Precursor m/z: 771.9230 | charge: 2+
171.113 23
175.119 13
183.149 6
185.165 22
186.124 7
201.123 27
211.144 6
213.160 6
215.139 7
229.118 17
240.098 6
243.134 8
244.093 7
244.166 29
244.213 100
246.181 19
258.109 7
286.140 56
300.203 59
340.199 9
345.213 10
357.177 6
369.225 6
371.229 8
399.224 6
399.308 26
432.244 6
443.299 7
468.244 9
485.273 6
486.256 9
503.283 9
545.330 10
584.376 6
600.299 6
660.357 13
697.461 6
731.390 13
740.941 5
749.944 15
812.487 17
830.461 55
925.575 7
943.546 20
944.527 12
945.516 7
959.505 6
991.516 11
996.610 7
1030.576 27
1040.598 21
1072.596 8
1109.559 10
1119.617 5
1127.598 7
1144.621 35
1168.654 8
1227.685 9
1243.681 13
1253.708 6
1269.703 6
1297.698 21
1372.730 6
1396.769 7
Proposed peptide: GIDLNSLGIDLSTPK
Match probability: 99%
PTMs: none
Theoretical neutral mass: 1541.8301 Da
Intensity explained: 33%
Bond coverage: 11 of 14
Protein: NOT2/NOT3/NOT5 C-terminal domain-containing protein (EHI_044180, C4M790)
Explained peaks:
171.11 b2
244.17 y2
286.14 b3
345.21 y3
371.23 a4
399.22 b4
432.24 y4
545.33 y5
600.30 b6
660.36 y6
830.46 y8
943.55 y9
1030.58 y10
1127.60 y11-NH3
1144.62 y11
1372.73 y13

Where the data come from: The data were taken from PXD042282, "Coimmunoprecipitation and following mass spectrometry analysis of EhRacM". Species sampled: Entamoeba histolytica HM-1:IMSS. The sample: strain: HM-1:IMSS; material: trophozoites; genotype: empty vector (pEhEx-HA mock); treatment: DSP crosslinking; medium: BIS medium; extract: anti-HA co-immunoprecipitation eluate. Enzyme used for proteolysis: trypsin. Measured on Orbitrap Fusion Lumos.